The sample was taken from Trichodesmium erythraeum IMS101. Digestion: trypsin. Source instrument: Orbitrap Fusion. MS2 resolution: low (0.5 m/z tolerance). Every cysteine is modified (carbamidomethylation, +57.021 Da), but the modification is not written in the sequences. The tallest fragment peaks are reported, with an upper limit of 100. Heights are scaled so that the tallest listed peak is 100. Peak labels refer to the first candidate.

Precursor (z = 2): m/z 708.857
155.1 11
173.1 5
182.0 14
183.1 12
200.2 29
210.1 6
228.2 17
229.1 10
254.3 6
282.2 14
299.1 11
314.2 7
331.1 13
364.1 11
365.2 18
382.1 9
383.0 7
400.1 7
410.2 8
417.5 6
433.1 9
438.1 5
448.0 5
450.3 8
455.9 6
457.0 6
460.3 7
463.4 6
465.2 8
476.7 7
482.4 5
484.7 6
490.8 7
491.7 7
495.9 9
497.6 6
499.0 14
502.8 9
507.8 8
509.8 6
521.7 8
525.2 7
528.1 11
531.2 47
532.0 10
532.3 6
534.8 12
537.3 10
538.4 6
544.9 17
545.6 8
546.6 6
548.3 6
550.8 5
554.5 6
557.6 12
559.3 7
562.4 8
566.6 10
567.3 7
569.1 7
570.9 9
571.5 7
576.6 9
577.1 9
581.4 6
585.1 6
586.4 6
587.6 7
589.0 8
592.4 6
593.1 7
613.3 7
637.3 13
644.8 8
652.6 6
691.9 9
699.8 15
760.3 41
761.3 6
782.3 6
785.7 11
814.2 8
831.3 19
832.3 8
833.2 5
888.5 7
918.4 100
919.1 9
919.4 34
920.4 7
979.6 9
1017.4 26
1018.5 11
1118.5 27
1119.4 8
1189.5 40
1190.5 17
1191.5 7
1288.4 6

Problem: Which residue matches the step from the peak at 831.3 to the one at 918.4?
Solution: The gap equals 87.1 and corresponds to serine (S), which has a residue mass of 87.0.

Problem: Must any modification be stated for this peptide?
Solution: Modifications to report: none.

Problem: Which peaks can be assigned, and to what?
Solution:
- 918.4: y10
- 531.2: y5
- 760.3: y8
- 1189.5: y13
- 200.2: a2
- 1118.5: y12
- 1017.4: y11
- 831.3: y9
- 228.2: b2
- 1190.5: y13 isotope
- 699.8: parent-H2O^2+
- 282.2: b3-NH3
- 331.1: y3
- 299.1: b3
- 1018.5: y11 isotope
- 382.1: b4-H2O
- 832.3: y9 isotope
- 1119.4: y12 isotope
- 644.8: y14^2+
- 460.3: y4
- 314.2: y3-NH3
- 400.1: b4
- 761.3: y8 isotope
- 210.1: b2-H2O
- 586.4: b6
- 482.4: b5-NH3

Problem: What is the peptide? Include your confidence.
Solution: QVATVSAGGDAEVGR
Match confidence: almost certain, 99%
Other candidates: -

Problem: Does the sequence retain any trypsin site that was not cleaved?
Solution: Count: 0.

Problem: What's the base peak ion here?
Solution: The peak at m/z 918.4 is assigned to y10, which represents the last 10 residues (SAGGDAEVGR), charge 1+.

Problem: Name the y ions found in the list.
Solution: y3, y4, y5, y8, y9, y10, y11, y12, y13 and y14.